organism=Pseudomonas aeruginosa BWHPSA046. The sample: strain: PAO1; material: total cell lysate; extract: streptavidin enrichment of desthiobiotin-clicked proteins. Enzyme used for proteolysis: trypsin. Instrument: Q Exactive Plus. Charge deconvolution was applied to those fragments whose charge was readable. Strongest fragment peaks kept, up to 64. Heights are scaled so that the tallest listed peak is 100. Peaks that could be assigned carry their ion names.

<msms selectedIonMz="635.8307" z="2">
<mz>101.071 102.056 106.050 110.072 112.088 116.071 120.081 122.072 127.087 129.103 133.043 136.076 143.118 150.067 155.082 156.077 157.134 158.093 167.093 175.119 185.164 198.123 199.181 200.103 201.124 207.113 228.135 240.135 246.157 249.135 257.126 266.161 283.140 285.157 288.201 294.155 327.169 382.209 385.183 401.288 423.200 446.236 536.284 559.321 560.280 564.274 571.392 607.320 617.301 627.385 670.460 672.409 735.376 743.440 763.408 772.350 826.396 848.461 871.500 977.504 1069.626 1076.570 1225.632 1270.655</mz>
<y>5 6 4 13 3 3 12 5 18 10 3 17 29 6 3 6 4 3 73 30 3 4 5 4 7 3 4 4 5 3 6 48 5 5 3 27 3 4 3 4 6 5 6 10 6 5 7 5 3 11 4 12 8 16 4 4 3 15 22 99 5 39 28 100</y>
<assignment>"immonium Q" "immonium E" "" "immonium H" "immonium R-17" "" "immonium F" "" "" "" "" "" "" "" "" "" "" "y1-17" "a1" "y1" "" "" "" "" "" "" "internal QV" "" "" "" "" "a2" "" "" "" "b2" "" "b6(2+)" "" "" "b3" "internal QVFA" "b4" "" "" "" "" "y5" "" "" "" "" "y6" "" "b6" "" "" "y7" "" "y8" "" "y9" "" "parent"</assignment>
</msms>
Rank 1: H(+57.02)VEIQVFADR (more likely than not); else (+57.02)-HVEIQVFADR (less likely)
Precursor neutral mass: 1269.647 Da